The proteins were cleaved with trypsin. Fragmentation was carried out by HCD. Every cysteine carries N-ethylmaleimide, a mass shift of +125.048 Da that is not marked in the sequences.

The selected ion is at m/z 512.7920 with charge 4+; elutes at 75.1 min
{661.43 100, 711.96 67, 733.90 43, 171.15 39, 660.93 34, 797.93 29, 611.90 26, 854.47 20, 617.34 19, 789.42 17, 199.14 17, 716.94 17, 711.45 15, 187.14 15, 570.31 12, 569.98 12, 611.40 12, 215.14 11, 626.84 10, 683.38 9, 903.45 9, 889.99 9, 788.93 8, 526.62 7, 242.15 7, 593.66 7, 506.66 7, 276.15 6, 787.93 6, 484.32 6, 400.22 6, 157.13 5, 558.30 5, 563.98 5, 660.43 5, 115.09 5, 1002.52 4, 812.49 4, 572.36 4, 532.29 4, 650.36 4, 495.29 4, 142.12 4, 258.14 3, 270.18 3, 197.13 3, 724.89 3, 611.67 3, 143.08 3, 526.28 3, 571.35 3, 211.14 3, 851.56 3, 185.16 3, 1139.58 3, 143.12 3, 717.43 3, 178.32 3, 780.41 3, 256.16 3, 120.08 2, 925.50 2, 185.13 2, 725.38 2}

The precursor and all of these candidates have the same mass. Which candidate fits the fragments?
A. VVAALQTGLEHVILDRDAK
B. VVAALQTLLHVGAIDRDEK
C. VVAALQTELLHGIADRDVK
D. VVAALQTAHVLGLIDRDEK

Answer: B (VVAALQTLLHVGAIDRDEK). Matched ions (b and y): 13 for A, 18 for B, 13 for C and 14 for D.

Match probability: 0.99
Interpreted peaks:
m/z 171.15: a2
m/z 199.14: b2
m/z 242.15: int VAA
m/z 256.16: int AAL
m/z 258.14: y2-H2O
m/z 270.18: b3
m/z 276.15: y2
m/z 532.29: y14³⁺
m/z 569.98: y15³⁺
m/z 593.66: y16³⁺
m/z 617.34: y17³⁺
m/z 626.84: y11²⁺
m/z 650.36: y18³⁺
m/z 683.38: y12²⁺
m/z 724.89: y13-H2O²⁺
m/z 733.90: y13²⁺
m/z 788.93: y14-H2O²⁺
m/z 789.42: y14-NH3²⁺
m/z 797.93: y14²⁺
m/z 854.47: y15²⁺
m/z 889.99: y16²⁺
m/z 903.45: y8
m/z 925.50: y17²⁺
m/z 1002.52: y9
m/z 1139.58: y10